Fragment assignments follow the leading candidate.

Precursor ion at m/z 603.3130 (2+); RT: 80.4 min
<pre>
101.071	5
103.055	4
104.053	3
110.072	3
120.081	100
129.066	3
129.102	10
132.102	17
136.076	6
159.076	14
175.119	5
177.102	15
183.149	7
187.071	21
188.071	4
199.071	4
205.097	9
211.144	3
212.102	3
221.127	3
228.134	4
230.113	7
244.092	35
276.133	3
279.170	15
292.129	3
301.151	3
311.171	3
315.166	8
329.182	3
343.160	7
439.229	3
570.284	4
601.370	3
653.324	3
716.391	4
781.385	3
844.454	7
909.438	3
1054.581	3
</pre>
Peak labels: 101.07 [Q immonium]; 120.08 [F immonium]; 129.07 [int AG]; 132.10 [y1]; 159.08 [a2]; 177.10 [int GF-CO]; 187.07 [b2]; 205.10 [int GF]; 212.10 [int TQ-H2O]; 228.13 [int AGV]; 230.11 [int TQ]; 244.09 [b3]; 276.13 [int AGF]; 279.17 [y2]; 301.15 [int TQA]; 315.17 [a4]; 329.18 [int GGLT]; 343.16 [b4]; 570.28 [b7]; 653.32 [b8-H2O]; 781.39 [b9-H2O]; 909.44 [b11-H2O]
Sequence: DAGVGGLTQAGFL (99%)
Chemical formula: C53H84N14O18
Mass error: +2.2 ppm
Share of listed intensity explained: 79%
Taxon: Homo sapiens
Precursor neutral mass: 1204.611 Da
Specificity: one end was not made by the enzyme
Residues the ladder does not order: D1-A2, G5-L7, T8-G11

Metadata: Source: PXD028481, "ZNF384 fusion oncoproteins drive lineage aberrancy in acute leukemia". Derived from Homo sapiens. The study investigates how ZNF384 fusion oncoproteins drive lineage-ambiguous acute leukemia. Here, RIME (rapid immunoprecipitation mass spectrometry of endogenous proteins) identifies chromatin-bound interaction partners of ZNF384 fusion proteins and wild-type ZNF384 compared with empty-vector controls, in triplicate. Protease used: trypsin. How were the spectra acquired? On Q Exactive, using HCD.